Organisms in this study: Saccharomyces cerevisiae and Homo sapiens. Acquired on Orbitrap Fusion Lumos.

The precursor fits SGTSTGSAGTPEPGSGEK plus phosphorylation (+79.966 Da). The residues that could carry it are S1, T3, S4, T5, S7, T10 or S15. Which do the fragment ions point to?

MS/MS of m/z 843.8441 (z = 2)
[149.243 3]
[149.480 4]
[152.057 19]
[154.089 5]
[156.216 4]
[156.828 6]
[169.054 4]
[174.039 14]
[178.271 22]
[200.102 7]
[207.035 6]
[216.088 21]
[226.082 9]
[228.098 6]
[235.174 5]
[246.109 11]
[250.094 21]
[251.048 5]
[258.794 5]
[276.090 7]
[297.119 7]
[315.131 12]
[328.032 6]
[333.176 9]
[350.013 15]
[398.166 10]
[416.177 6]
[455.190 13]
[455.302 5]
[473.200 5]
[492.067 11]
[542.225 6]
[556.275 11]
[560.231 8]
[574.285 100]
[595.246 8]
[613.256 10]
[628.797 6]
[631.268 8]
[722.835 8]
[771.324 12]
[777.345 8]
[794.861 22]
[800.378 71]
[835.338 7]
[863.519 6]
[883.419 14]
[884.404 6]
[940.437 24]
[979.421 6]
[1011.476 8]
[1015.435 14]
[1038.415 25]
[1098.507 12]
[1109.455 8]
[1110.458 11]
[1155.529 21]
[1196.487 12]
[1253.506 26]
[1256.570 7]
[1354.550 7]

Answer: T10 (SGTSTGSAGT[+79.9663]PEPGSGEK). Agreement with y10 at 1038.415 and y11 at 1109.455 is found for T10 but not for S7. y10 at 1038.415, y12 at 1196.487 and y13 at 1253.506: consistent with T10, not with T5. The observation of y6 at 574.285 and y8 at 800.378 is consistent with T10 and inconsistent with S15.

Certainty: 99%
Assignments:
b3-H2O	228.098
b3	246.109
b4-H2O	315.131
y3	333.176
b5-H2O	416.177
b6-H2O	473.200
y6-H2O	556.275
b7-H2O	560.231
y6	574.285
y14-H3PO4^2+	628.797
b8-H2O	631.268
y16-H3PO4^2+	722.835
precursor-H3PO4^2+	794.861
y8	800.378
precursor-NH3^2+	835.338
y9-H3PO4	883.419
y10-H3PO4	940.437
y11-H3PO4	1011.476
b12-H3PO4	1015.435
y10	1038.415
y12-H3PO4	1098.507
y11	1109.455
y11 isotope	1110.458
y13-H3PO4	1155.529
y12	1196.487
y13	1253.506